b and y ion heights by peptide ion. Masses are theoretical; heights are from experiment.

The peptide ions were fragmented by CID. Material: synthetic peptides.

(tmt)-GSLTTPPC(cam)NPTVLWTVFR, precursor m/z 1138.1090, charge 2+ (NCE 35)
<peaks>
1586.8148=100 y13;
689.4031=41 b5;
588.3555=23 b4;
793.9110=19 y13^2;
1118.6357=16 y9;
487.3078=12 b3;
1489.7621=12 y12;
1687.8624=12 y14;
821.4669=11 y6;
374.2237=9 b2;
1157.5823=7 b9;
1788.9102=7 y15;
1232.6786=6 y10;
708.3828=5 y5;
1454.7511=5 b12;
1392.7092=4 y11;
1567.8352=4 b13;
522.3035=3 y4;
920.5353=3 y7;
1021.5829=2 y8;
1043.5393=2 b8;
1355.6826=2 b11;
1753.9144=2 b14;
1901.9943=2 y16;
745.3846=1 y12^2
</peaks>

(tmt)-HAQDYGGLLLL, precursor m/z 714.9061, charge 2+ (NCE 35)
<peaks>
592.8167=100 b9^2;
536.2747=63 b8^2;
649.3588=54 b10^2;
479.7326=15 b7^2;
1071.5421=7 b8;
1184.6261=4 b9;
471.3541=3 y4;
585.3970=2 y6;
681.3517=2 b4;
844.4151=2 b5;
958.4580=2 b7;
451.2219=1 b6^2;
901.4365=1 b6
</peaks>

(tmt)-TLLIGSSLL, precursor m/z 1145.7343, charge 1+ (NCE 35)
<peaks>
670.4701=100 b4;
557.3860=99 b3;
901.5556=82 b7;
1014.6396=79 b8;
814.5236=61 b6;
727.4915=46 b5;
444.3019=33 b2;
331.2179=5 b1;
589.3555=1 y6;
702.4396=1 y7
</peaks>

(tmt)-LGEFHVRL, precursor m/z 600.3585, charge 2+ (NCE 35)
<peaks>
534.8112=100 b7^2;
529.3184=62 b3;
407.2265=51 b5^2;
671.3987=48 y5;
857.4628=42 y7;
813.4457=27 b5;
676.3867=25 b4;
343.2543=19 b1;
456.7607=17 b6^2;
912.5141=14 b6;
400.2757=7 b2;
387.2714=6 y3;
524.3303=6 y4;
288.2030=4 y2;
800.4413=4 y6;
400.7243=2 y6^2;
429.2350=2 y7^2
</peaks>

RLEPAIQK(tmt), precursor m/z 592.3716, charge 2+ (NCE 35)
<peaks>
785.5082=100 y5;
376.2757=71 y1;
1027.6349=64 y7;
399.2350=62 b3;
808.4676=41 b7;
248.6475=23 b4^2;
514.3211=23 y7^2;
504.3343=22 y2;
680.4090=15 b6;
567.3250=14 b5;
344.7314=11 y4^2;
617.4184=11 y3;
914.5508=11 y6;
457.7791=10 y6^2;
496.2878=10 b4;
270.1924=8 b2;
404.7374=5 b7^2;
284.1661=3 b5^2;
340.7081=2 b6^2;
393.2578=2 y5^2
</peaks>

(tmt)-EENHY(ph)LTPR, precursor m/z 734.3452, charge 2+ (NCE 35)
<peaks>
272.1717=100 y2;
602.2983=92 b3;
488.2554=87 b2;
980.4349=80 y7;
866.3920=77 y6;
359.2128=68 b1;
1196.5187=67 b7;
1095.4709=56 b6;
491.6971=46 b5^2;
982.3869=45 b5;
373.2194=34 y3;
647.2894=33 b8^2;
1109.4775=31 y8;
1293.5714=28 b8;
486.3035=27 y4;
739.3572=25 b4;
433.6996=18 y6^2;
548.2391=16 b6^2;
598.7629=10 b7^2;
370.1823=9 b4^2;
490.7211=9 y7^2;
729.3331=9 y5;
555.2424=5 y8^2;
243.6554=1 y4^2;
365.1702=1 y5^2
</peaks>

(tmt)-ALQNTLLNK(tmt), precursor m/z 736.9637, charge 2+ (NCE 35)
<peaks>
603.4027=100 y3;
931.5774=94 y6;
490.3187=92 y2;
983.6087=83 b7;
870.5247=82 b6;
542.3500=76 b3;
1059.6360=68 y7;
716.4868=66 y4;
301.2073=65 b1;
414.2914=63 b2;
1172.7201=63 y8;
817.5345=61 y5;
656.3929=56 b4;
757.4406=53 b5;
376.2757=44 y1;
1097.6516=40 b8;
358.7470=2 y4^2;
586.8636=2 y8^2
</peaks>

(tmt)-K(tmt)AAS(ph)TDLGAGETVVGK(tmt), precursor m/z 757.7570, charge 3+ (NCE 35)
<peaks>
532.3656=100 y3;
861.5243=77 y6;
433.2972=61 y2;
870.4527=61 b13^2;
732.4817=56 y5;
919.9869=50 b14^2;
556.7913=45 b6^2;
631.4340=38 y4;
729.5023=37 b3;
376.2757=35 y1;
918.5458=35 y7;
677.3626=32 b9^2;
705.8734=31 b10^2;
770.3947=23 b11^2;
771.8843=23 y13^2;
613.3333=22 b7^2;
1046.6044=22 y9;
1159.6884=21 y10;
688.3851=20 y12^2;
641.8441=18 b8^2;
948.4976=16 b15^2;
820.9185=14 b12^2;
989.5829=14 y8;
807.4029=13 y14^2;
637.8613=12 y11^2;
587.4281=11 b1;
658.4652=11 b2;
459.7765=7 y7^2;
842.9214=6 y15^2;
329.7362=5 b2^2;
499.2778=5 b5^2;
580.3478=5 y10^2;
1112.5753=5 b6;
365.2548=4 b3^2;
448.7540=4 b4^2;
495.2951=4 y8^2;
523.8058=4 y9^2;
896.5007=4 b4;
1375.7631=4 y12;
294.2177=3 b1^2;
316.2206=3 y4^2;
431.2658=3 y6^2;
1225.6594=3 b7;
1274.7153=3 y11;
366.7445=1 y5^2;
1353.7179=1 b9
</peaks>

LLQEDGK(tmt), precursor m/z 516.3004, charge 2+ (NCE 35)
<peaks>
403.2163=100 y5^2;
677.3668=74 y4;
433.2972=62 y2;
548.3242=55 y3;
484.2766=42 b4;
599.3035=28 b5;
355.2340=24 b3;
376.2757=24 y1;
459.7583=19 y6^2;
805.4253=18 y5;
227.1754=11 b2;
656.3250=5 b6;
339.1870=1 y4^2
</peaks>

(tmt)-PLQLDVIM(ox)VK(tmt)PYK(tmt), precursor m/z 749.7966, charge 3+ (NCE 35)
<peaks>
636.3918=100 y3;
796.4766=56 b5;
376.2757=33 y1;
726.4567=33 y8^2;
806.4990=33 b10^2;
895.5450=22 b6;
993.6497=22 y4;
1008.6291=22 b7;
497.3285=11 y4^2;
546.8627=11 y5^2;
568.3656=11 b3;
676.9224=11 y7^2;
904.5414=11 y11^2;
936.5571=11 b12^2
</peaks>

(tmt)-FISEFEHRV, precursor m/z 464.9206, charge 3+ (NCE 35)
<peaks>
706.3973=100 b4;
411.2463=76 y3;
344.1823=71 y5^2;
540.2889=65 y4;
687.3573=36 y5;
490.3227=33 b2;
577.3547=26 b3;
560.2872=18 b7^2;
377.2386=17 b1;
206.1268=15 y3^2;
853.4657=15 b5;
274.1874=12 y2;
408.7036=9 y6^2;
452.2196=8 y7^2;
638.3378=8 b8^2;
982.5083=6 b6;
270.6481=3 y4^2;
816.3999=3 y6
</peaks>

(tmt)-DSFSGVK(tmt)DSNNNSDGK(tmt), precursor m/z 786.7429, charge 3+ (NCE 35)
<peaks>
647.8558=100 b8^2;
963.4657=73 b14^2;
433.2972=59 y2;
1064.5170=39 y8;
963.9997=35 y14^2;
1007.5157=35 y15^2;
768.9045=20 y10^2;
748.3933=16 b10^2;
862.4362=12 b12^2;
345.1971=11 b1;
749.3991=10 y5;
905.9522=10 b13^2;
590.2756=9 y9^2;
635.3562=9 y4;
890.4655=9 y13^2;
432.2292=7 b2;
691.3718=7 b9^2;
805.4147=7 b11^2;
822.4195=7 b6;
846.9495=7 y12^2;
1179.6774=7 b7;
579.2976=6 b3;
666.3297=5 b4;
863.4420=5 y6;
991.9764=5 b15^2;
376.2757=4 y1;
723.3511=4 b5;
548.3242=3 y3;
818.4388=3 y11^2;
977.4849=3 y7;
1294.7043=3 b8;
532.7621=1 y8^2
</peaks>

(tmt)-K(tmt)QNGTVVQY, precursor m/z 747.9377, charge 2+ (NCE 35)
<peaks>
657.4007=100 b8^2;
593.3714=77 b7^2;
543.8372=74 b6^2;
494.3030=36 b5^2;
1185.7356=18 b7;
666.3457=16 y6;
1086.6671=16 b6;
715.4867=12 b2;
987.5988=7 b5;
587.4281=5 b1;
310.1397=3 y2;
829.5296=3 b3;
409.2082=2 y3;
443.7792=2 b4^2;
886.5511=2 b4
</peaks>